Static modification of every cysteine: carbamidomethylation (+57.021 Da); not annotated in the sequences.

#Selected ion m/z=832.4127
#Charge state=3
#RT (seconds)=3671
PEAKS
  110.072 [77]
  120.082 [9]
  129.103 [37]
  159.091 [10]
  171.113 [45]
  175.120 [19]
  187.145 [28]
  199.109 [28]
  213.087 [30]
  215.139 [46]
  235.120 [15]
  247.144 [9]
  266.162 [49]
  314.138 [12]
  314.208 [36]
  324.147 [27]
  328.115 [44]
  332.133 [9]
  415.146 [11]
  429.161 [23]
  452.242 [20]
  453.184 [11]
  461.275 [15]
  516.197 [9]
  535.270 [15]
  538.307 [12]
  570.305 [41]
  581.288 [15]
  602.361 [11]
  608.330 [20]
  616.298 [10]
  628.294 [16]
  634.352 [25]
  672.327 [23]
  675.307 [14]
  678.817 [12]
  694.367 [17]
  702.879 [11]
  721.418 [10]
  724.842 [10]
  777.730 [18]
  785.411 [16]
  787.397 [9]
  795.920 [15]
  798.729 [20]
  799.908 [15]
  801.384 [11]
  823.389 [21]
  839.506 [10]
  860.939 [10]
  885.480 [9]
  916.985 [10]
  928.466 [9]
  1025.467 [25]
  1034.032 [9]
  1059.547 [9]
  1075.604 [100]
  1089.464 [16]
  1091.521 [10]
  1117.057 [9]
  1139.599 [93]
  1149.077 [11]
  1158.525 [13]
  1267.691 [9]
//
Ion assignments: 110.07 imm. H | 120.08 imm. F | 159.09 imm. W | 171.11 a2+ | 175.12 y1+ | 199.11 b2+ | 213.09 internal PD | 266.16 internal HK | 314.14 b3+ | 324.15 internal WH | 328.12 internal PDD | 415.15 internal PDDS | 429.16 b4+ | 452.24 internal WHK | 516.20 b5+ | 535.27 y4+ | 538.31 y10-CH4SO++ | 570.31 y10++ | 581.29 internal EWHK | 608.33 y5-CH4SO+ | 634.35 y11++ | 672.33 y5+ | 678.82 b11++ | 694.37 y12-NH3++ | 702.88 y12++ | 785.41 y6+ | 787.40 y13-NH3++ | 795.92 y13++ | 798.73 y20+++ | 916.99 y15++ | 1034.03 y17++ | 1075.60 y10-CH4SO+ | 1139.60 y10+ | 1149.08 y19++ | 1267.69 y11+
Matches:
  TPDDSFLEWHKPASVLHNM(+15.99)VR, 0.99
Elemental formula: C111H167N31O33S; Mass error: +4.0 ppm; Backbone bonds with an ion: 14 of 20; Neutral mass: 2494.216 Da

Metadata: Enzymatic digestion was performed using trypsin. Which instrument and fragmentation? Q Exactive HF and HCD.